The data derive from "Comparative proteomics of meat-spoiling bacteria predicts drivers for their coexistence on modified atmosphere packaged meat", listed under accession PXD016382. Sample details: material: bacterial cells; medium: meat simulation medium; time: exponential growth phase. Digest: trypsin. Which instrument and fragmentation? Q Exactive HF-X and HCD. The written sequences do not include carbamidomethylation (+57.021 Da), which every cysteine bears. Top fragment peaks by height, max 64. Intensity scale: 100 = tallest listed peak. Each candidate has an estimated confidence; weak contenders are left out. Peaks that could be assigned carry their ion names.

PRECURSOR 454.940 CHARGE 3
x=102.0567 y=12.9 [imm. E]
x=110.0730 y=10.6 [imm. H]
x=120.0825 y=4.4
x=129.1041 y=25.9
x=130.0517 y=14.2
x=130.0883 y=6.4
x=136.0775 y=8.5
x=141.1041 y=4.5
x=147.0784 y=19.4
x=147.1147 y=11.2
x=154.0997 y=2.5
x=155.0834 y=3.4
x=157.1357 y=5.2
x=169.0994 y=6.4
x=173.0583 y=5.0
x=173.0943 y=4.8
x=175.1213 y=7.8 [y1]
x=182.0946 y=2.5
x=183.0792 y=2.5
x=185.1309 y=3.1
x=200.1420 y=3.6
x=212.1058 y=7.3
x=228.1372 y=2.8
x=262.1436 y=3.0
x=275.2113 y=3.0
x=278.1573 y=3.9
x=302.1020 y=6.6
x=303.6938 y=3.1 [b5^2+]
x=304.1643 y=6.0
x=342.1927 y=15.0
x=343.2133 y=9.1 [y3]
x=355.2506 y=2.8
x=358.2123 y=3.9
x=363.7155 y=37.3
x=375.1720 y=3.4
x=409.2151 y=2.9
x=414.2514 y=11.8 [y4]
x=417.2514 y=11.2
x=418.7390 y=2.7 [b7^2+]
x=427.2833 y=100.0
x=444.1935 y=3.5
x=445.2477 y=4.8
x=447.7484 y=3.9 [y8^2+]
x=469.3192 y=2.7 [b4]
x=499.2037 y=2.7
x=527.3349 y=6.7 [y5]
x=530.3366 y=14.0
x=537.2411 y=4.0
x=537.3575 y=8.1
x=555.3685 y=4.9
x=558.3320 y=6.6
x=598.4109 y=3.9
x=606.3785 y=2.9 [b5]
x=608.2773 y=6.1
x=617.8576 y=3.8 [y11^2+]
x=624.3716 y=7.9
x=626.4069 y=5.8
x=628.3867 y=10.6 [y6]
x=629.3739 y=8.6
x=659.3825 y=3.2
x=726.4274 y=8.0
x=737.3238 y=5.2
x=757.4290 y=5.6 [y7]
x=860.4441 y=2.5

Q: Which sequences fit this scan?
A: KNILHETIAPAR
P(correct): 99%